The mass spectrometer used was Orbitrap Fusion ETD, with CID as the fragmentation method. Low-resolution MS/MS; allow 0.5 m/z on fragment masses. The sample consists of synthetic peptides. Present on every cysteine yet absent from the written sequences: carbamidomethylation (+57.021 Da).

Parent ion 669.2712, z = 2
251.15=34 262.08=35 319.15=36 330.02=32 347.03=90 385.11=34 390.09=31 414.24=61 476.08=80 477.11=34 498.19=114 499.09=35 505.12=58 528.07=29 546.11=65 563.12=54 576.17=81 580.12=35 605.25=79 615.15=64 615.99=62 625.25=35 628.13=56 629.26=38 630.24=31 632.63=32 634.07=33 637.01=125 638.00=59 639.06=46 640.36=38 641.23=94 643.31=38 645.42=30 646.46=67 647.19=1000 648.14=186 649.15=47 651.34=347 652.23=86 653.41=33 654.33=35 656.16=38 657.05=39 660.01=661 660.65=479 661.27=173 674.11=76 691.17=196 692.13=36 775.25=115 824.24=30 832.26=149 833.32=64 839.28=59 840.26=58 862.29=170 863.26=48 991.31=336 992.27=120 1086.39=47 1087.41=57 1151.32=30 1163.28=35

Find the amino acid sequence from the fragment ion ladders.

Precursor neutral mass is 1336.528 Da (m/z 669.2712, charge state 2+).

y ions, from the C-terminus, starting at water plus a proton (19.018):
y2 262.08: +243.06 = possibly D + K/Q, or E + N, or G + W, or R + S
y3 390.09: +128.01 = K/Q
y5 647.19: +257.10 = possibly A + W, or C(+57.02) + P, or E + K/Q, or R + T
y6 775.25: +128.06 = K/Q
y7 862.29: +87.04 = S
y8 991.31: +129.02 = E
y9 1151.32: +160.01 = C(+57.02)
The whole peptide (MH+) lies 186.22 above the last y ion, matching W

The b series is read from the N-terminus and starts from a proton (1.007):
b2 347.03: +346.02 = possibly C(+57.02) + W
b3 476.08: +129.05 = E
b4 563.12: +87.04 = S
b5 691.17: +128.05 = K/Q
b? 1163.28: +472.11 = residues not identified by this step
From the last b ion to the whole peptide (MH+ - H2O): 156.24 = R

Joining the ladders at b 1163.28 and y 262.08: 86.82 = S

So far the sequence reads WCES(K/Q)[257.10 Da](K/Q)SR, with masses in place of the unread parts.

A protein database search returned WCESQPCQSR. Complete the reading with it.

257.10 = PC(+57.02) (calculated 257.083)
Its calculated mass is 1336.529 Da, and the precursor gives 1336.528.

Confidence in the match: confident, 99%
What each peak is: {"y2": 262.08, "a2": 319.15, "b2": 347.03, "y3": 390.09, "b3": 476.08, "b3 iso1": 477.11, "b4": 563.12, "y9++": 576.17, "y5": 647.19, "y5 iso1": 648.14, "prec-H2O++": 660.01, "b5-NH3": 674.11, "b5": 691.17, "b5 iso1": 692.13, "y6": 775.25, "y7": 862.29, "y7 iso1": 863.26, "y8": 991.31, "y8 iso1": 992.27, "y9": 1151.32, "b9": 1163.28}